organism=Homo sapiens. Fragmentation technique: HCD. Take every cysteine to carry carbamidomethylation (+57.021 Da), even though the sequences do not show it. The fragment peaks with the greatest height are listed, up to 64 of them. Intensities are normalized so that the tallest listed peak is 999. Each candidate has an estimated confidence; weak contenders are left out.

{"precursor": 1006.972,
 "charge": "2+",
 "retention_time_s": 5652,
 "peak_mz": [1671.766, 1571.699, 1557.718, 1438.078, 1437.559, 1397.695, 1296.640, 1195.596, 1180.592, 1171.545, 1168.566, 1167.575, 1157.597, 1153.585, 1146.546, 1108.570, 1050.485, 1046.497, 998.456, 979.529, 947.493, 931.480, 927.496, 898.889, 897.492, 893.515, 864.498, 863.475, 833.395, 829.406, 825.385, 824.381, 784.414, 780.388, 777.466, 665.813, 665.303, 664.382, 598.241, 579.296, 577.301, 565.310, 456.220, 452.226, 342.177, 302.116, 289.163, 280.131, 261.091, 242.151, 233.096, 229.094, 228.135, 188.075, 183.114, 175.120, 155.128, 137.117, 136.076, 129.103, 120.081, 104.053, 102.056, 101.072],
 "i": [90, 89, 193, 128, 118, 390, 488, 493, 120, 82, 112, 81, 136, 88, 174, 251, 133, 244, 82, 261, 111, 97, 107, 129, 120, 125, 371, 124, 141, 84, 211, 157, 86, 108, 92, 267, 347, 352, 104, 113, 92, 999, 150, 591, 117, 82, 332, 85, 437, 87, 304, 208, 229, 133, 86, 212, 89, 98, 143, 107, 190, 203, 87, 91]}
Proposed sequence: LNNNCTTSEDSLVLYNR (near certain)
Calculated mass: 2011.9269 Da | Share of listed intensity explained: 51% | Backbone bonds with an ion: 15 of 16 | Protein match: Bifunctional glutamate/proline--tRNA ligase (EPRS1, P07814) | Position in protein: 740-756 | Residues the ladder does not order: L1-N2
Annotated peaks:
102.06 imm. E
136.08 imm. Y
175.12 y1
228.14 b2
229.09 int NN
289.16 y2
342.18 b3
452.23 y3
456.22 b4
565.31 y4
598.24 b5-H2O
664.38 y5
777.47 y6
864.50 y7
979.53 y8
998.46 precursor-NH3++
1108.57 y9
1195.60 y10
1296.64 y11
1397.70 y12
1557.72 y13
1671.77 y14